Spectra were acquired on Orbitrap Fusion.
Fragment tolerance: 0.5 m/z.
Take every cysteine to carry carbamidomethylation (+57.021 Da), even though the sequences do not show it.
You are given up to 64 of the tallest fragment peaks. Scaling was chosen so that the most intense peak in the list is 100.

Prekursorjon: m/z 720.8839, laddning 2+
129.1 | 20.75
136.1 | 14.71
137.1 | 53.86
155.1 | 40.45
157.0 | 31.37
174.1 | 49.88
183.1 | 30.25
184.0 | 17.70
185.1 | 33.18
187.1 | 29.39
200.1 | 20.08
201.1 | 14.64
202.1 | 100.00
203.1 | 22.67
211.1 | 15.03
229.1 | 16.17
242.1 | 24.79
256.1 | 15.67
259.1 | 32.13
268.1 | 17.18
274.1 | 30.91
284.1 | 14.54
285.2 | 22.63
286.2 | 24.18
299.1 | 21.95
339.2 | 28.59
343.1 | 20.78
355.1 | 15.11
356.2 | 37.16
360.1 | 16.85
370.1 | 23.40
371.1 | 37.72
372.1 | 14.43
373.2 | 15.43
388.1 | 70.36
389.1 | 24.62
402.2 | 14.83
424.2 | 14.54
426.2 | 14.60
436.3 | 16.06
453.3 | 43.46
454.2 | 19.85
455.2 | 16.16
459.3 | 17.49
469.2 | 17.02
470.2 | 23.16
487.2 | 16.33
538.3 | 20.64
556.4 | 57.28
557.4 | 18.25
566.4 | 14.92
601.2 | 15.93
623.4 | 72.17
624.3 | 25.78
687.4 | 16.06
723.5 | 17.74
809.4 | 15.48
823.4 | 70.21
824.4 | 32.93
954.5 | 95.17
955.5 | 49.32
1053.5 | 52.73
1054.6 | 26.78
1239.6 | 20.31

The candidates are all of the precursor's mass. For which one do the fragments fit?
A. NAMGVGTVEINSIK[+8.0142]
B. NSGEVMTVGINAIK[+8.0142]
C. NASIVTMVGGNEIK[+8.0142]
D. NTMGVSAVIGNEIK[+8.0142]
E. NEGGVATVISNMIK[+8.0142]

Which one? B, NSGEVMTVGINAIK[+8.0142]. Matches among the b and y ions: 4 for A, 14 for B, 2 for C, 4 for D and 2 for E.

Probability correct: 99%
Peak identities: 137.1 is y1-H2O, 155.1 is y1, 174.1 is a2, 185.1 is b2-NH3, 202.1 is b2, 242.1 is b3-NH3, 259.1 is b3, 268.1 is y2, 339.2 is y3, 360.1 is a4, 370.1 is b4-H2O, 371.1 is b4-NH3, 388.1 is b4, 389.1 is b4 isotope, 436.3 is y4-NH3, 453.3 is y4, 469.2 is b5-H2O, 470.2 is b5-NH3, 487.2 is b5, 566.4 is y5, 601.2 is b6-NH3, 623.4 is y6, 624.3 is y6 isotope, 823.4 is y8, 824.4 is y8 isotope, 954.5 is y9, 955.5 is y9 isotope, 1053.5 is y10, 1054.6 is y10 isotope, 1239.6 is y12